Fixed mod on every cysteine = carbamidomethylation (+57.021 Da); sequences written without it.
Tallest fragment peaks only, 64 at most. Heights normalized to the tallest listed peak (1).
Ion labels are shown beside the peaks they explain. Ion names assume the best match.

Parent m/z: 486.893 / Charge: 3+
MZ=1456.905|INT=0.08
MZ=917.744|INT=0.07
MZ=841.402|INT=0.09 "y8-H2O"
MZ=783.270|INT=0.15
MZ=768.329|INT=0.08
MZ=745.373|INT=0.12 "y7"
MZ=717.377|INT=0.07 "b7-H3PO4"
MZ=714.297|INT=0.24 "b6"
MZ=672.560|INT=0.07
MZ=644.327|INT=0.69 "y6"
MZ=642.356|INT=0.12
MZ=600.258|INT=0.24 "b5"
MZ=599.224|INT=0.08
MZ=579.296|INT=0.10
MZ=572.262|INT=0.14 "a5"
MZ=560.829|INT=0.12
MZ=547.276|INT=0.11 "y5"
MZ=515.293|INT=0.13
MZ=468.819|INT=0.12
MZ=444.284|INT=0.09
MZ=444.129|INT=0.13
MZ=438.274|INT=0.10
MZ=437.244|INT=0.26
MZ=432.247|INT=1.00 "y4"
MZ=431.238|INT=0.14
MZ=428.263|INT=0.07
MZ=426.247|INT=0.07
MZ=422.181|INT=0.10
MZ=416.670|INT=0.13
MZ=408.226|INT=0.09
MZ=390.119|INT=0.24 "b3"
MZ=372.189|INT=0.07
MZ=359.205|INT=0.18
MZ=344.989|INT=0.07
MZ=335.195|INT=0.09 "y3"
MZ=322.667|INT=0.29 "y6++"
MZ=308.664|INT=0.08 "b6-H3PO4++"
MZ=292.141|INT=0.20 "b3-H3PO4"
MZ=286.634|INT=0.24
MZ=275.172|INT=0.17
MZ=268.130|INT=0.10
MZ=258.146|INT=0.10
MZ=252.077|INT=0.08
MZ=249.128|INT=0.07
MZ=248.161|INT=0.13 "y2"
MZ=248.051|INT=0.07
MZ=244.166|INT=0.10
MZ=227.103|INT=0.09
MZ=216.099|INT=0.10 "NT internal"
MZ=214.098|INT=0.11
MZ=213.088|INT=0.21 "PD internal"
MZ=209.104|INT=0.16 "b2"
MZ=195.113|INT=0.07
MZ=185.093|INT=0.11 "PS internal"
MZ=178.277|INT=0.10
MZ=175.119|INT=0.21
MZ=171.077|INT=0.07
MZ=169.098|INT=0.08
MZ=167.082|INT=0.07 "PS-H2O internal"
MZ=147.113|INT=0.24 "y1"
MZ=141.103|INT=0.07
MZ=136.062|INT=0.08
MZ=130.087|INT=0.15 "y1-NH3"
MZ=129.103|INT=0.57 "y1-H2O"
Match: AHT[Phospho]PLNTPDPSTK, probability 0.99
Modifications: phosphorylation on T3 | Calculated monoisotopic mass: 1457.6552 Da | Intensity explained: 55% | Backbone bonds with an ion: 10 of 12 | Measured neutral mass: 1457.657 Da | Residues whose order the peaks leave open: A1-H2, P4-L5

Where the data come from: Species listed for the study: Saccharomyces cerevisiae and Homo sapiens. Sample conditions: extract: phosphopeptides (Fe(III)-IMAC enrichment). Run on Orbitrap Fusion Lumos.